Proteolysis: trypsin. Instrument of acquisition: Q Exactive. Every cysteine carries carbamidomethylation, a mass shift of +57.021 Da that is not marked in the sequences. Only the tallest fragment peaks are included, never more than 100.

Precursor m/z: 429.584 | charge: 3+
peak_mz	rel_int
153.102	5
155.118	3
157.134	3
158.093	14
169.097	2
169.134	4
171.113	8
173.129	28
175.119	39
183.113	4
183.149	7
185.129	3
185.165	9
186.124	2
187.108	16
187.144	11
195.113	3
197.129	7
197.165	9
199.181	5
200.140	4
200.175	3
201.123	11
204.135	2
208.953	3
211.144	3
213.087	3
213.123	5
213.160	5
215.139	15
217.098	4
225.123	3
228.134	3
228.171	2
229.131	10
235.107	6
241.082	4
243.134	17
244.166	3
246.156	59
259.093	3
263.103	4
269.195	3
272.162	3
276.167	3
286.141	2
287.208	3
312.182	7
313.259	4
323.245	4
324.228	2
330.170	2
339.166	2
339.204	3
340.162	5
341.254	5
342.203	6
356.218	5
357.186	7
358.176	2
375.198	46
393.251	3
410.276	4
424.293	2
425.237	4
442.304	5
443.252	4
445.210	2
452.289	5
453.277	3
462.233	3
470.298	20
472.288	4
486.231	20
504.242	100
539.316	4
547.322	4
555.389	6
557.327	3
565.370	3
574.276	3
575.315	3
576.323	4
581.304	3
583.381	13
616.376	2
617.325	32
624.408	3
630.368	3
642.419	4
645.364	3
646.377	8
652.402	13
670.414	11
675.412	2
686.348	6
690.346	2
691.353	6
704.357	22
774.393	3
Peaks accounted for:
- 175.119: y1 +R
- 246.156: y2 +A
- 375.198: y3 +E
- 504.242: y4 +E
- 617.325: y5 +L
- 704.357: y6 +S
- 228.171: b2 +KV
- 341.254: b3 +L
- 470.298: b4 +E
- 583.381: b5 +L
- 670.414: b6 +S
- 158.093: y1-NH3
- 229.131: y2-NH3
- 357.186: y3-H2O
- 358.176: y3-NH3
- 486.231: y4-H2O
- 686.348: y6-H2O
- 211.144: b2-NH3
- 323.245: b3-H2O
- 324.228: b3-NH3
- 452.289: b4-H2O
- 565.370: b5-H2O
- 652.402: b6-H2O
- 200.175: a2
- 313.259: a3
- 442.304: a4
- 555.389: a5
- 642.419: a6
- 173.129: int(LS-CO)
- 183.113: int(LS-H2O)
- 185.165: int(VL-CO)
- 201.123: int(LS)
- 213.160: int(VL)
- 215.139: int(LE-CO)
- 225.123: int(LE-H2O)
- 241.082: int(EE-H2O)
- 243.134: int(LE)
- 259.093: int(EE)
- 342.203: int(VLE)
- 356.218: int(LEL)
- 443.252: int(LELS)
Plausible peptides:
1. KVLELSLEEAR (high)
Monoisotopic mass: 1285.7242 Da | Intensity explained: 71% | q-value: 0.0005 | Stretches of unproven order: K1-V2